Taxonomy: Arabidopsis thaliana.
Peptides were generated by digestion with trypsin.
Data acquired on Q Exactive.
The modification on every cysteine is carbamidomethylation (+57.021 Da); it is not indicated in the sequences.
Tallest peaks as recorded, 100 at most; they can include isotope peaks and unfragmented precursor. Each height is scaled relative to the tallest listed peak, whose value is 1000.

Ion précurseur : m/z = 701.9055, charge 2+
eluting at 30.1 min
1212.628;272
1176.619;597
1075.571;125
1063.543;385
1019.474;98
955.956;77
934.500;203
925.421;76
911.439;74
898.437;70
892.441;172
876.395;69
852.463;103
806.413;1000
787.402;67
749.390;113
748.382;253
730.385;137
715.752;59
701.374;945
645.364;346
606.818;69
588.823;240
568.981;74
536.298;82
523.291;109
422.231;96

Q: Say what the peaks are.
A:
mz,ion
806.413,y7
1176.619,y10
1063.543,y9
645.364,y11^2
588.823,y10^2
934.500,y8
422.231,y4

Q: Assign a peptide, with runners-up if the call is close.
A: ILLEKPWTSTSK
Match probability: 99%

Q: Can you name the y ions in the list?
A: y4, y7, y8, y9, y10 and y11.